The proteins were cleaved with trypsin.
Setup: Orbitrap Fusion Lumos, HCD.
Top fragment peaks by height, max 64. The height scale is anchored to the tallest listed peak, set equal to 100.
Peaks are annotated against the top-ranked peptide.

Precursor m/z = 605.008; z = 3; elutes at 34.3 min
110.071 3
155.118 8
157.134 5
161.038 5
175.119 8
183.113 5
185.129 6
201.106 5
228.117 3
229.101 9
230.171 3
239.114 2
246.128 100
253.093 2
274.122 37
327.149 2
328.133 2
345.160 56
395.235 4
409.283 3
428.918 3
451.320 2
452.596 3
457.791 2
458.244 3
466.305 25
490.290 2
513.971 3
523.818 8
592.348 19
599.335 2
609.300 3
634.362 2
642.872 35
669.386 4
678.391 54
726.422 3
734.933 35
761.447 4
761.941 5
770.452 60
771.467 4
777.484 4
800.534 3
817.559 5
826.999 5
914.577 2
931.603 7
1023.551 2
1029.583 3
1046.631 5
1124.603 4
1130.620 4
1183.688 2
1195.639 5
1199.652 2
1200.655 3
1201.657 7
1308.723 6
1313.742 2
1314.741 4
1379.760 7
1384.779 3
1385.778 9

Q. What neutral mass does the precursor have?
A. In daltons, 1812.002, from (m/z − 1.00728) × 3.

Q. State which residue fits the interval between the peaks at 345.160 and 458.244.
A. Gap 113.084: leucine or isoleucine (L/I), residue mass 113.084.

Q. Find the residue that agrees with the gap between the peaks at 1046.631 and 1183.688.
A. That is a gap of 137.057, so it matches histidine (H) (residue mass 137.059).

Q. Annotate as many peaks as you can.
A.
- 175.119: y1 +R
- 817.559: y4 +PLK(+304.21)
- 409.283: y4++
- 931.603: y5 +N
- 466.305: y5++
- 1046.631: y6 +D
- 523.818: y6++
- 1183.688: y7 +H
- 592.348: y7++
- 642.872: y8++ +T
- 678.391: y9++ +A
- 734.933: y10++ +L
- 490.290: y10+++
- 770.452: y11++ +A
- 513.971: y11+++
- 826.999: y12++ +L
- 274.122: b2 +C(+57.02)L
- 345.160: b3 +A
- 458.244: b4 +L
- 800.534: y4-NH3
- 914.577: y5-NH3
- 457.791: y5-NH3++
- 634.362: y8-NH3++
- 669.386: y9-H2O++
- 726.422: y10-NH3++
- 761.447: y11-H2O++
- 761.941: y11-NH3++
- 327.149: b3-H2O
- 246.128: a2
- 599.335: precursor-NH3+++
- 157.134: int LA-CO
- 185.129: int LA
- 239.114: int TH
- 253.093: int HD
- 110.071: imm H

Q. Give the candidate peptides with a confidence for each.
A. C(+57.02)LALATHDNPLK(+304.21)R
ID confidence: 99%